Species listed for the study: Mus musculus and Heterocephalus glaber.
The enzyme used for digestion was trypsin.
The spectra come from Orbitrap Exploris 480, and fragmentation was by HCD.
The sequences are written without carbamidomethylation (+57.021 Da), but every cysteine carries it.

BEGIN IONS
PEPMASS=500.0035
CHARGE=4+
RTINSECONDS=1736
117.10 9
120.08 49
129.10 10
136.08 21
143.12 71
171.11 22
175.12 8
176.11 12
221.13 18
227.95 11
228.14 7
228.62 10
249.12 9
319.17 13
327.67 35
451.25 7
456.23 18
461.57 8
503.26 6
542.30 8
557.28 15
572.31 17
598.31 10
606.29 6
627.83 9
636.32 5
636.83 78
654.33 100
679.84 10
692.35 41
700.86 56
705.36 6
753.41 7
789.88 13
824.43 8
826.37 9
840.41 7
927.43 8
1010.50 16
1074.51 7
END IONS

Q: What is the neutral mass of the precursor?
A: Computed: 1995.985 Da. Method: (m/z − 1.00728) × 4.

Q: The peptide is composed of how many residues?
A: Peptide length = 19 residues.

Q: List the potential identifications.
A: {"AVFTGYYGKGEAVPTHGSR": "99%"}

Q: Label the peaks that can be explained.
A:
  654.33 y6
  143.12 a2
  120.08 immonium F
  327.67 y6 2+
  171.11 b2
  136.08 immonium Y
  456.23 y4
  221.13 int FT-CO
  1010.50 y10
  557.28 y5
  789.88 y15 2+
  319.17 y3
  228.62 y4 2+
  598.31 y12 2+
  679.84 y13 2+
  249.12 int FT
  824.43 y8
  175.12 y1
  753.41 y7
  840.41 y16 2+
  636.32 y6-H2O

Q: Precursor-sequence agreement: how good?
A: Referenced to the computed m/z of 500.0023, the error is +2.3 ppm.